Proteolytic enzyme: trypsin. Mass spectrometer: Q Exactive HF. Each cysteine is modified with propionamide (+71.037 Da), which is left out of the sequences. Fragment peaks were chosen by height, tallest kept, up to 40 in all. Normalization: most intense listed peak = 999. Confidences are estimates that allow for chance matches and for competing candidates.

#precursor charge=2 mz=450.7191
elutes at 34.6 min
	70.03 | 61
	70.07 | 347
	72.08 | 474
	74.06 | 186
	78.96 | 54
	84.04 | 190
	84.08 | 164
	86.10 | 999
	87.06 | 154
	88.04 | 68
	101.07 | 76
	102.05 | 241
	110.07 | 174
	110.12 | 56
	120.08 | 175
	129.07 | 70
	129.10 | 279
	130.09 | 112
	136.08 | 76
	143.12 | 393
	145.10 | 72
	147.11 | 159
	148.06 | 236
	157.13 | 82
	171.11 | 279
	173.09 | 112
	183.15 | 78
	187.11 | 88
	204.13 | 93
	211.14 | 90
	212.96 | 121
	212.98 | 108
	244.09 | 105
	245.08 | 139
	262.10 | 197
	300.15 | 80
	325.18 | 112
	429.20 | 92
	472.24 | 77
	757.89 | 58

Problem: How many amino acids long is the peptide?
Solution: 8 residues.

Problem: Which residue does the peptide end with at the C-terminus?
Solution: E, glutamate.

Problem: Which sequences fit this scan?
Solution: AVEEPLNE
Posterior probability: 0.99

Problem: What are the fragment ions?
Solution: 86.10 [imm. L/I], 72.08 [imm. V], 143.12 [a2], 70.07 [imm. P], 171.11 [b2], 102.05 [imm. E], 148.06 [y1], 262.10 [y2], 84.04 [imm. E-H2O], 87.06 [imm. N], 245.08 [y2-NH3], 325.18 [int(PLN)], 244.09 [y2-H2O], 429.20 [b4], 211.14 [int(PL)], 300.15 [b3], 183.15 [int(PL-CO)], 472.24 [y4]

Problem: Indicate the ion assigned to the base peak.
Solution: For m/z 86.10, the assignment is imm. L/I: the immonium ion of leucine or isoleucine.

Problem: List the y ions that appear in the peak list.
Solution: y1, y2 and y4.

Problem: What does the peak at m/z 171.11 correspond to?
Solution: What appears at m/z 171.11 is b2, namely the first 2 residues (AV), charge 1+.

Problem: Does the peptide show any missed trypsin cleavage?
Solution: There are none.